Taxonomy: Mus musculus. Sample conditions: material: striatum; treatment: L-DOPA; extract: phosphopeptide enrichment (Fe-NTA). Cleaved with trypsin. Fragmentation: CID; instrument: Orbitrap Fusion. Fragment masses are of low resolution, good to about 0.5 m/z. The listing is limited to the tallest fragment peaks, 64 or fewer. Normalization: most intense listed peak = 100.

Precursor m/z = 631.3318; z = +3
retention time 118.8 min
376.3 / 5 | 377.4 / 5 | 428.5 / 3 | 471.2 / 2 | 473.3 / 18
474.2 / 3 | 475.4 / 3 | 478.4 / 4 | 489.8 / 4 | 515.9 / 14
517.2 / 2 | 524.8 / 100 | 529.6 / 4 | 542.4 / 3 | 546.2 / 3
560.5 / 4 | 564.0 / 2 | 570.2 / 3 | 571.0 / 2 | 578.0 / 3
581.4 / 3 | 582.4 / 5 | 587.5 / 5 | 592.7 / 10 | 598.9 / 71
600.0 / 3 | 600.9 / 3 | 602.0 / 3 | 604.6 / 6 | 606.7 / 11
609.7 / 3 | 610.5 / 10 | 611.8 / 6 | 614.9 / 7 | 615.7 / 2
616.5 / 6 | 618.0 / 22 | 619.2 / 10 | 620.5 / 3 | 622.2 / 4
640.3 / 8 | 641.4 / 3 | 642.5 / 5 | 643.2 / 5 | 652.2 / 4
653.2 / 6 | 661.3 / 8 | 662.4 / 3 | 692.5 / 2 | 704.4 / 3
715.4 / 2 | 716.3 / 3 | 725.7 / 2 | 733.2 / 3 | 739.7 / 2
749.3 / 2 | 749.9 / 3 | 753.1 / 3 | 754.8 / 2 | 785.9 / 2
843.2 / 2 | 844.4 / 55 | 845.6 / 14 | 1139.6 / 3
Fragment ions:
376.3  y1
473.3  y2
474.2  y2 13C
515.9  y7-H2O 2+
524.8  y7 2+
542.4  y3-H3PO4
598.9  precursor-H3PO4 3+
618.0  b9-H2O 2+
640.3  y3
641.4  y3 13C
716.3  b4
844.4  b5
845.6  b5 13C
1139.6  b8
Match: (+229.16)-LEDEQPPTLS(+79.97)PK(+229.16)
Estimated confidence: 0.99
Alternatives: none found
Modifications: a TMT 6/10/11-plex tag on the N-terminus, phosphorylation on S10 and a TMT 6/10/11-plex tag on K12; Elemental formula: C75[13C]8H137N16[15N]2O29P; Backbone bonds with an ion: 6 of 11; Protein's organism: Mus musculus; Measured neutral mass: 1890.974 Da